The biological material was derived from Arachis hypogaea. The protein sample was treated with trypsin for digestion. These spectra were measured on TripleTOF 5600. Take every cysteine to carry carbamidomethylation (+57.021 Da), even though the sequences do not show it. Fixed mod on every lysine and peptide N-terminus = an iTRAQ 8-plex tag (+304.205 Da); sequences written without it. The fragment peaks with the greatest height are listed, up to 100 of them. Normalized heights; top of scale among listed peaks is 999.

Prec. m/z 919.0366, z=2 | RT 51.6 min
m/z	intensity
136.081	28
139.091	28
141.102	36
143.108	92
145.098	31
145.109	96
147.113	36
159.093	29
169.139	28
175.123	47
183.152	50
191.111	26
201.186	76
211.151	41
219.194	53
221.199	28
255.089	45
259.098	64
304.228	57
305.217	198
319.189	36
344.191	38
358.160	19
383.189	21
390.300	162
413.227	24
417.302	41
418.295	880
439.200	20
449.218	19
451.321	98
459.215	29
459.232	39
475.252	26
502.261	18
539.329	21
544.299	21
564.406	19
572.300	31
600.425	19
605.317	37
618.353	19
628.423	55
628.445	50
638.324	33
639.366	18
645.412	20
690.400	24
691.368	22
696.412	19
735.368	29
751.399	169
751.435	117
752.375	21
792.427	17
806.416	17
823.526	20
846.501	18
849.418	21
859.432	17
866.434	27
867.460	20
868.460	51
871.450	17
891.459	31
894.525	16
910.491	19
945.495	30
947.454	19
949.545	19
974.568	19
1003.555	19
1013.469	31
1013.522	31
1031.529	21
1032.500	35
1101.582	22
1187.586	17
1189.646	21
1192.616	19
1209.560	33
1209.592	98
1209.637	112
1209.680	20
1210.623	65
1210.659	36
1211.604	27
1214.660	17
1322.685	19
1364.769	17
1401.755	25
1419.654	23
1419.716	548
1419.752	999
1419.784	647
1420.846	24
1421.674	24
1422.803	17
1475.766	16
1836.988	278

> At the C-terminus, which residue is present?
Arginine, R.

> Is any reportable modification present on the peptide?
No, nothing to report.

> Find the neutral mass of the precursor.
The m/z less the proton mass (1.00728), all multiplied by 2, is 1836.059 Da.

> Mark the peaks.
y6 = 638.324 | y7 +L = 751.399 | y8 +D = 866.434 | y9 +F = 1013.522 | y11 +PV = 1209.637 | y11++ = 605.317 | y12 +I = 1322.685 | y13 +P = 1419.752 | b1 +I = 418.295 | b3 +PI = 628.423 | y8-NH3 = 849.418 | y11-NH3 = 1192.616 | y13-H2O = 1401.755 | a1 = 390.300 | int VFDL = 475.252 | int PVFDLY = 735.368

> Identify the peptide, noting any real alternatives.
IPIPVFDLYGVGSR [secure]

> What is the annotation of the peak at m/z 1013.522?
The peak at m/z 1013.522 is assigned to y9, which represents the last 9 residues (FDLYGVGSR), charge 1+.

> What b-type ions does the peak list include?
b1 and b3.

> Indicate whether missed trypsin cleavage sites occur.
None present.

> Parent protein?
Nucleoside phosphorylase domain-containing protein (Ahy_A08g038018, A0A445BSI7), residues 140 to 153 (shared; other genes: 1).